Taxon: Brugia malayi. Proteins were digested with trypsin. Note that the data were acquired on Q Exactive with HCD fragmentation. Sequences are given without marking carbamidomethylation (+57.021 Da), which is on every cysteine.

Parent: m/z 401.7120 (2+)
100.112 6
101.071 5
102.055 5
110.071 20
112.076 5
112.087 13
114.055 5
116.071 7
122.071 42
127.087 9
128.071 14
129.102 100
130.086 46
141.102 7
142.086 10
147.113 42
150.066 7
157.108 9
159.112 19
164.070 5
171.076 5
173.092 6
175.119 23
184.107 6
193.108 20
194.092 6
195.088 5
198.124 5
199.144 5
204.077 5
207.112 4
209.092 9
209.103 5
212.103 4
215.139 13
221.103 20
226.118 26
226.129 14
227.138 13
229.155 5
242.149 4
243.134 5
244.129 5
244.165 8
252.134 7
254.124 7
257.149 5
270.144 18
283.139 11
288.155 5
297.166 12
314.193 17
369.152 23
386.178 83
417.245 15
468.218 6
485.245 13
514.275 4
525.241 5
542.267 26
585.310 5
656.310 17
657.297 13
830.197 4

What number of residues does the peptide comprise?
Length: 7 residues.

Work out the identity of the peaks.
147.113 = y1+ +K, 417.245 = y4+ +VGN, 386.178 = b3+ +RND, 485.245 = b4+ +V, 542.267 = b5+ +G, 656.310 = b6+ +N, 129.102 = y1-H2O+, 130.086 = y1-NH3+, 244.129 = y2-NH3+, 254.124 = b2-NH3+, 369.152 = b3-NH3+, 468.218 = b4-NH3+, 525.241 = b5-NH3+, 514.275 = a5+, 112.087 = immonium R-NH3

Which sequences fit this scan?
RNDVGNK - 0.95

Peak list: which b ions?
b3, b4, b5 and b6.

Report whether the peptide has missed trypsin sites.
Number missed: 1, directly after R1.

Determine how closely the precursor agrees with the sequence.
The theoretical m/z is 401.7119, which gives an error of +0.2 ppm.